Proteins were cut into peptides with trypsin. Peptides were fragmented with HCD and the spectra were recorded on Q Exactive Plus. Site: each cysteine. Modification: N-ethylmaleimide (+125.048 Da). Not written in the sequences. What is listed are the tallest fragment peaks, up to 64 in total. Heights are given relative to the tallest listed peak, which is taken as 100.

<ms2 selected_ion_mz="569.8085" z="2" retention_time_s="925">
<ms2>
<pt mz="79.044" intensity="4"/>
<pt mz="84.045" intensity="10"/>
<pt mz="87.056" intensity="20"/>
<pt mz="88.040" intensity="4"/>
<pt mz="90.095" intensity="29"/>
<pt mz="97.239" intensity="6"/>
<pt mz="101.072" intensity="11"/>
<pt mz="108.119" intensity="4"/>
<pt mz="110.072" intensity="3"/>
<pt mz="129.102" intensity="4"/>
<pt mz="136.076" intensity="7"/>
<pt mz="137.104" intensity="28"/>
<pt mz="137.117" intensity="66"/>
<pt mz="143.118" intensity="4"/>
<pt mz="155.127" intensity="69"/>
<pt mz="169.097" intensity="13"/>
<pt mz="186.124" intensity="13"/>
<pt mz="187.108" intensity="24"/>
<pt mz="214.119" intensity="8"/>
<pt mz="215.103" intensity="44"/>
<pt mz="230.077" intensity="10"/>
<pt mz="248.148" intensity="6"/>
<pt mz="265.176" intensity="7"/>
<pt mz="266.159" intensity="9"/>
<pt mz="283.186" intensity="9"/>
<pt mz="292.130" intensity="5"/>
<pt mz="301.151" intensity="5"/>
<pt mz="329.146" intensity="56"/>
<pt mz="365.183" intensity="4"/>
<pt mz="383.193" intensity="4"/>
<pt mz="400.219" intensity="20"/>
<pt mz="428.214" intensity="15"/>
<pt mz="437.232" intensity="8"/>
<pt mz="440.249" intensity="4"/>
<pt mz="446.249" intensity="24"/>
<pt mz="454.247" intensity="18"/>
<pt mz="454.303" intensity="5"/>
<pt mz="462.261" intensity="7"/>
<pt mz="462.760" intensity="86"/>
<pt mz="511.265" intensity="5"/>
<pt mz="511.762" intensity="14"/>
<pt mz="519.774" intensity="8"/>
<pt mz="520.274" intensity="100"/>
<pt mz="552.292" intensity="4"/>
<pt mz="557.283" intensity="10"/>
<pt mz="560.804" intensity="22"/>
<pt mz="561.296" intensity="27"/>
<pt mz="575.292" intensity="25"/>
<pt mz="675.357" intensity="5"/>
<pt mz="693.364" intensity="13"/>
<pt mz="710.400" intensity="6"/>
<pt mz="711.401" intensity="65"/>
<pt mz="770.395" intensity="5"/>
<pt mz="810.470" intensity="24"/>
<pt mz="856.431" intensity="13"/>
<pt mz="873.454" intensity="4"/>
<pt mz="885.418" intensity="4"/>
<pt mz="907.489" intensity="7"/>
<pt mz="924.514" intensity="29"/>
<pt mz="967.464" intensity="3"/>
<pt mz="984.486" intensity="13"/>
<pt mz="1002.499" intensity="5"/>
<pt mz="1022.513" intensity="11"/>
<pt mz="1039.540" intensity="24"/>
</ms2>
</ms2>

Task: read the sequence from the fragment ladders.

The precursor sits at m/z 569.8085 with charge 2+, so the neutral mass is 1137.602 Da.

Here is the y series, read from the C-terminus and starting from water plus a proton (19.018):
y1 155.127: +136.109 = K(+8.01)
y2 283.186: +128.059 = Q
y3 446.249: +163.063 = Y
y4 575.292: +129.043 = E
y5 711.401: +136.109 = K(+8.01)
y6 810.470: +99.069 = V
y7 924.514: +114.044 = N
y8 1039.540: +115.026 = D
Spacing between the final y ion and MH+: 99.07 = V

The b series goes from the N-terminus, and its starting value is a proton (1.007):
b2 215.103: +214.096 = a gap (could be D + V, in either order)
b3 329.146: +114.043 = N
b4 428.214: +99.068 = V
b6 693.364: +265.150 = a gap (could be H + K, in either order)
b7 856.431: +163.067 = Y
b8 984.486: +128.055 = Q
Last b ion to whole peptide (MH+, less water): 136.11 = K(+8.01)

The peptide assignment is VDNVK(+8)EYQK(+8), for which the calculated mass is 1137.600 Da.

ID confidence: high
Peaks accounted for:
520.274,y8(2+)
462.760,y7(2+)
155.127,y1
137.117,y1-H2O
711.401,y5
329.146,b3
215.103,b2
924.514,y7
561.296,parent-NH3(2+)
575.292,y4
810.470,y6
446.249,y3
187.108,a2
1039.540,y8
560.804,parent-H2O(2+)
87.056,imm. N
400.219,a4
454.247,y7-NH3(2+)
428.214,b4
511.762,y8-NH3(2+)
856.431,b7
186.124,int(NV-CO)
984.486,b8
693.364,b6
101.072,imm. Q
1022.513,y8-NH3
84.045,imm. E-H2O
230.077,int(DN)
557.283,y4-H2O
266.159,y2-NH3
283.186,y2
214.119,int(NV)
136.076,imm. Y
907.489,y7-NH3
265.176,y2-H2O
292.130,int(YQ)
675.357,b6-H2O
511.265,y8-H2O(2+)
301.151,a3
88.040,imm. D
967.464,b8-NH3